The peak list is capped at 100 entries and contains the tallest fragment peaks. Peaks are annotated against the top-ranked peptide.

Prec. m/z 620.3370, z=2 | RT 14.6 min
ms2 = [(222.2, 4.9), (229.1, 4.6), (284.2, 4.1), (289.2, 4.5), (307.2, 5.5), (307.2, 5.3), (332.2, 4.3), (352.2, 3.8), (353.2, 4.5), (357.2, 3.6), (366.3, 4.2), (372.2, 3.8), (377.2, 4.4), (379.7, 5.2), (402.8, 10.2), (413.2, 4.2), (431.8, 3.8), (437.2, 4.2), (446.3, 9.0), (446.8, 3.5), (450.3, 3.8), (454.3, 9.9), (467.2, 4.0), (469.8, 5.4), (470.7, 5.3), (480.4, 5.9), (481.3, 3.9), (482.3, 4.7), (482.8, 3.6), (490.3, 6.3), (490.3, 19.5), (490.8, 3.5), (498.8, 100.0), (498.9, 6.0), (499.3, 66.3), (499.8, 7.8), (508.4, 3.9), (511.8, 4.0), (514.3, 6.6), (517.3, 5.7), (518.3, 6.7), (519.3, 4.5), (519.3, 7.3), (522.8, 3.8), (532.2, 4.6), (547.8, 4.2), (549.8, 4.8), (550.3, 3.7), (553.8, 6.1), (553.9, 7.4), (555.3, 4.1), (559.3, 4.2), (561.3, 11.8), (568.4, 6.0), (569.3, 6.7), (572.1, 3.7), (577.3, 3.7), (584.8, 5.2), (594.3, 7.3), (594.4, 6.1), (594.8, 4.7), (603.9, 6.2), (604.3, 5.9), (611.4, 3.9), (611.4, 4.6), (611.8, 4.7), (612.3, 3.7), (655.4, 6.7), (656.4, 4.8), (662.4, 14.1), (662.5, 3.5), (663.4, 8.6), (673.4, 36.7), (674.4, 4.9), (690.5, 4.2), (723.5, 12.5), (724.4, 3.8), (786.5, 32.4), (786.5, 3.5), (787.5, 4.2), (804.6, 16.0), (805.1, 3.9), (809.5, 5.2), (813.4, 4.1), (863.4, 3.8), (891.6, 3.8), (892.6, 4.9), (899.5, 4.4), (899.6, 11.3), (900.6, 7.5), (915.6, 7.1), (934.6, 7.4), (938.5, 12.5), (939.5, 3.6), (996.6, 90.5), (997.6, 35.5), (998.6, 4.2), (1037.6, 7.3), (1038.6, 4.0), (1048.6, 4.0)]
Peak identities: [(307.2, "y3+ +NSS"), (517.3, "y5+ +PI"), (673.4, "y6+ +R"), (786.5, "y7+ +I"), (899.6, "y8+ +L"), (996.6, "y9+ +P"), (498.8, "y9++"), (454.3, "b4+"), (723.5, "b6+ +IR"), (289.2, "y3-H2O+"), (655.4, "y6-H2O+"), (437.2, "b4-NH3+"), (550.3, "b5-NH3+"), (915.6, "b8-H2O+"), (674.4, "y6+ isotope"), (724.4, "b6+ isotope"), (900.6, "y8+ isotope"), (997.6, "y9+ isotope")]
Sequences that fit:
- DQPLIRPINSS: very strong
Modified residues: none | Theoretical neutral mass: 1238.6619 Da | Precursor error: -2.0 ppm | Bond coverage: 6 of 10 | Protein match: Long-chain-fatty-acid--CoA ligase 4 (FAA4, P47912) | Taxon: Saccharomyces cerevisiae | Precursor neutral mass: 1238.659 Da | Stretches of unproven order: D1-Q2, P7-I8, N9-S11

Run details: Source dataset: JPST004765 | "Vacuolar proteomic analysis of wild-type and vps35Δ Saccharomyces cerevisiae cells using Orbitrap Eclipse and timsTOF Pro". Biological source: Saccharomyces cerevisiae. Proteins were proteolysed with trypsin. The fragment scans are low resolution (about ±0.5 m/z).